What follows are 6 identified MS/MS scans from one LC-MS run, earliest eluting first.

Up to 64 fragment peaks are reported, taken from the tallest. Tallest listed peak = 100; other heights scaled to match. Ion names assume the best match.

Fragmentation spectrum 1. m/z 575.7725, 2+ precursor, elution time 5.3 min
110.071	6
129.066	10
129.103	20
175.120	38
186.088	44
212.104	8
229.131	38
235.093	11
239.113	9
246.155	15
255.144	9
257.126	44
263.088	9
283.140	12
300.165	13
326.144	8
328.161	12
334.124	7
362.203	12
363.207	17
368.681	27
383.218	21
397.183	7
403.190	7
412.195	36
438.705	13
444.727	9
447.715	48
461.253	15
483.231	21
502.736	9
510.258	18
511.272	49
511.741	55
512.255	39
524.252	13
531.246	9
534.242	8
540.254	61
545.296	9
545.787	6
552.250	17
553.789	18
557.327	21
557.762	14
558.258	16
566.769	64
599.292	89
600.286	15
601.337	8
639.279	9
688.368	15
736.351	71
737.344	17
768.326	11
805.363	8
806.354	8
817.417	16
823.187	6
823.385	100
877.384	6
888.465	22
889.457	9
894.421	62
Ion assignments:
y1	175.12
y6	601.34
y7	688.37
y8	817.42
y9	888.47
y9²⁺	444.73
y10²⁺	510.26
b2	263.09
b3	334.12
a2	235.09
precursor-H2O²⁺	566.77
Assignment: MMAESGKSPGR
How sure: 0.99
Cleavages seen: 6 of 10 | Protein: Pyrroline-5-carboxylate reductase (proC, A0A8S0X5I1)

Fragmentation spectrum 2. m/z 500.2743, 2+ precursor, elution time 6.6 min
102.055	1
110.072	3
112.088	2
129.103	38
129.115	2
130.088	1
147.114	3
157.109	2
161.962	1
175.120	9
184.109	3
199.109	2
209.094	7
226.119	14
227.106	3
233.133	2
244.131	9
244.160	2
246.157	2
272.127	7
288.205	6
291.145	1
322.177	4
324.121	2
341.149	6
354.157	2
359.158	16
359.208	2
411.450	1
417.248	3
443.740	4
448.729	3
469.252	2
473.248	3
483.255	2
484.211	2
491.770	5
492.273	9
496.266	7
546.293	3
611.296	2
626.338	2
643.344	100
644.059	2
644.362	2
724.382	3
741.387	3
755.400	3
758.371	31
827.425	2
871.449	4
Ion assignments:
y1	175.12
y3	359.21
y4	496.27
y5	611.30
y6	724.38
y7	871.45
y1-H2O	157.11
b4-NH3²⁺	244.13
precursor-NH3²⁺	491.77
imm. H	110.07
imm. R-NH3	112.09
imm. R	129.12
Assignment: KFLDHPSR
How sure: 0.90
Cleavages seen: 6 of 7 | Protein: Large ribosomal subunit assembly factor BipA (bipA, A0A8S0W8M9)
Likely also present: DKDPEELR, charge 2, m/z 501.25; its peaks: y2 288.21, b3 359.16, y3 417.25, y4 546.29, y5 643.34, y6 758.37

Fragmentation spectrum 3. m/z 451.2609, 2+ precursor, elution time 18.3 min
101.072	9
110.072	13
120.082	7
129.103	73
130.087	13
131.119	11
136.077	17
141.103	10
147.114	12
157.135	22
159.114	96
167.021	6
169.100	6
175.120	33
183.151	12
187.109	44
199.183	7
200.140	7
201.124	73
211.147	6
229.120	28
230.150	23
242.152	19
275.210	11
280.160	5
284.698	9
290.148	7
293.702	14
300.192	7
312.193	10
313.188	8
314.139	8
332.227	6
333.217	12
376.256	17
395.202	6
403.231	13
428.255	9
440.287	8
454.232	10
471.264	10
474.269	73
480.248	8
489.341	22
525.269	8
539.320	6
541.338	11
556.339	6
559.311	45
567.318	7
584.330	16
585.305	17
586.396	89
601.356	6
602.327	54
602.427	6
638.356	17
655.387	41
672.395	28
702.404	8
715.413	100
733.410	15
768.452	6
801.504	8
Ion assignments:
y1	175.12
y2	290.15
y3	403.23
y4	474.27
y5	602.33
y6	715.41
b2	187.11
b3	300.19
b4	428.26
y5-NH3	585.31
b2-H2O	169.10
a2	159.11
internal-LQA	313.19
imm. Q	101.07
Assignment: SVLQAIDR
How sure: 0.99
Cleavages seen: 6 of 7 | Protein: D-alanine--D-alanine ligase (ddl, A0A8S0VXI6)
Likely also present: ALKDLNLPLTKK, charge 3, m/z 451.96; its peaks: y1 147.11, y2 275.21, y3 376.26, y4 489.34, b5 541.34, y5 586.40

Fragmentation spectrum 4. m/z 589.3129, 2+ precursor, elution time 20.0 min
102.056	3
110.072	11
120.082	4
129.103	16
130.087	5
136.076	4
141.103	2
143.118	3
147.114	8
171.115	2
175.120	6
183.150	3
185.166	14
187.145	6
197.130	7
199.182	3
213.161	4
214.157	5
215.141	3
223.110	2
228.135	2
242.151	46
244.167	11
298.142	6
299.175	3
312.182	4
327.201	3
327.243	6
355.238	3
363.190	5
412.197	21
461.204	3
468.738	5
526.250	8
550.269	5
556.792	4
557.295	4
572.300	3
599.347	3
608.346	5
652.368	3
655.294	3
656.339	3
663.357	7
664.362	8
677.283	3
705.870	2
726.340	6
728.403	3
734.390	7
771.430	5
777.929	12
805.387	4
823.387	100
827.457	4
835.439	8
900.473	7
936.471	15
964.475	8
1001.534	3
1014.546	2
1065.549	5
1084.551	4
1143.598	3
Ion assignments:
y1	147.11
y3	363.19
y4	526.25
y5	655.29
y6	726.34
y7	823.39
y7²⁺	412.20
y8	936.47
y8²⁺	468.74
b3	242.15
b4	355.24
b7	652.37
y1-H2O	129.10
y1-NH3	130.09
y7-H2O	805.39
a3	214.16
a4	327.24
internal-GI-CO	143.12
internal-GI	171.12
internal-PAE	298.14
internal-PAEY	461.20
internal-PAEYSE	677.28
imm. E	102.06
imm. Y	136.08
Assignment: AGILPAEYSEK
How sure: 0.99
Cleavages seen: 7 of 10 | Protein: UPF0701 protein YloC (DEACI_0135, A0A8S0Y4B4)

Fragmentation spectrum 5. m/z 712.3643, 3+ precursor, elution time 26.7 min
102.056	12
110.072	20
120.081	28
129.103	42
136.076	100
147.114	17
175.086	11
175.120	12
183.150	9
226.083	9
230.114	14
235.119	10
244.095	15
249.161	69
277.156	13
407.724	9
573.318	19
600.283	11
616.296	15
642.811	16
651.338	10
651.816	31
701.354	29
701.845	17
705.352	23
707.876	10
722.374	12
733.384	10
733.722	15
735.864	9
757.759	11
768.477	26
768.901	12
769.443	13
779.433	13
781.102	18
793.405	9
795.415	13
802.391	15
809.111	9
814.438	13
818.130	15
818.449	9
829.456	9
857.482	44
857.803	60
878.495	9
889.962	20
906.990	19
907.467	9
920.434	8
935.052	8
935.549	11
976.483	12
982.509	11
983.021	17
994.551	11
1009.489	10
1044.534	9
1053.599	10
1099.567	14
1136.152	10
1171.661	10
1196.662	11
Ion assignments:
y1	175.12
y7	768.48
y10	1053.60
y13²⁺	733.38
y14²⁺	768.90
y17²⁺	889.96
b2	244.10
y15-H2O²⁺	795.42
b2-H2O	226.08
a1	102.06
imm. H	110.07
Assignment: ENLGNAAQM(ox)HGIDPQALLAR
How sure: 0.90
Cleavages seen: 7 of 19 | Protein: Sulfite reductase (NADPH) (DEACI_1836, A0A8S0VWS6)

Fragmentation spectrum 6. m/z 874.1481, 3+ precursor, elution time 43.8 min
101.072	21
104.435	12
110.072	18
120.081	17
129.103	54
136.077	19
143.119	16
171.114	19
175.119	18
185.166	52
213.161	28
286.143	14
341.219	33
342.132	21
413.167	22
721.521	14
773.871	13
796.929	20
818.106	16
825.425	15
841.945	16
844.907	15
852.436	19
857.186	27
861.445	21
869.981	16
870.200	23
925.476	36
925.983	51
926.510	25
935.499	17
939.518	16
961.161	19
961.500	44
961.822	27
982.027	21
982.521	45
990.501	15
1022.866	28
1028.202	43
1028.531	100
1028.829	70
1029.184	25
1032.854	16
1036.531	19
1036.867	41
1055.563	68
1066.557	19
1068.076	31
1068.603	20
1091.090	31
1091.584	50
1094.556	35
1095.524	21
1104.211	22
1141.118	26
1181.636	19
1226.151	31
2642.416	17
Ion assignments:
y1	175.12
y16²⁺	925.48
y17²⁺	982.03
y18²⁺	1055.56
y19²⁺	1091.09
b2	213.16
b3	341.22
y15-NH3²⁺	852.44
b19-NH3²⁺	1036.53
b21-H2O²⁺	1141.12
a2	185.17
imm. Q	101.07
imm. F	120.08
y16²⁺ isotope	925.98
y17²⁺ isotope	982.52
y19²⁺ isotope	1091.58
Assignment: VLQVAFLEESGVPTESVFRPLFR
How sure: 0.90
Cleavages seen: 7 of 22 | Protein: ATPase involved in chromosome partitioning (DEACI_0310, A0A8S0W5B9)

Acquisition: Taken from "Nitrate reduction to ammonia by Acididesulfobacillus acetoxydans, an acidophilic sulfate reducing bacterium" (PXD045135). The specimen is from Acididesulfobacillus acetoxydans. Recorded for this sample: strain: DSM 29876; material: cells; medium: anoxic basal medium with glycerol and yeast extract; time: mid-exponential phase; treatment: nitrate as electron acceptor (20 mM nitrate). Digestion was done with trypsin. Spectra from Orbitrap Exploris 480, fragmentation method HCD.